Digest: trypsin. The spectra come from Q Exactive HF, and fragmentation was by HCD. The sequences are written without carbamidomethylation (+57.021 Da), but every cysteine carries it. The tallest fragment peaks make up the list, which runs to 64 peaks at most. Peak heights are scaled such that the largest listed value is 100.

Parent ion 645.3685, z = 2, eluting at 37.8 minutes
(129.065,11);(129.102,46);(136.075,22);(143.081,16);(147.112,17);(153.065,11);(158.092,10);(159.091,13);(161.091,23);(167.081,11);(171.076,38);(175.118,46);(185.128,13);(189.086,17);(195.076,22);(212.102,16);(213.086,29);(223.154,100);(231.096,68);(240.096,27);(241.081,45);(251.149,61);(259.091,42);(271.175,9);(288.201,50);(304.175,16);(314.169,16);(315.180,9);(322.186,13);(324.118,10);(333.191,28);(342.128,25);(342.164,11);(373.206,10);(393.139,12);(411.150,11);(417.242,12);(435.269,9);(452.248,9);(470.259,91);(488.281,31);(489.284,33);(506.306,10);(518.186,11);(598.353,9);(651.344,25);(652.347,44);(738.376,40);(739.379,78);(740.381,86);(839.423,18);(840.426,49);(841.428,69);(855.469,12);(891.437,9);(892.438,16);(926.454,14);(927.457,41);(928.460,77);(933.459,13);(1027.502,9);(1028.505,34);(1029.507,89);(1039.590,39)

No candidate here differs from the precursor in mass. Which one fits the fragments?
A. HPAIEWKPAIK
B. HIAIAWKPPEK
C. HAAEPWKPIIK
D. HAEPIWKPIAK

Option B.

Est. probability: 99%
Marked peaks:
129.102,y1-H2O
147.112,y1
159.091,immonium W
223.154,a2
251.149,b2
304.175,b3-H2O
322.186,b3
373.206,y3
435.269,b4
452.248,y4-H2O
470.259,y4
506.306,b5
598.353,y5
855.469,y7
1039.590,y9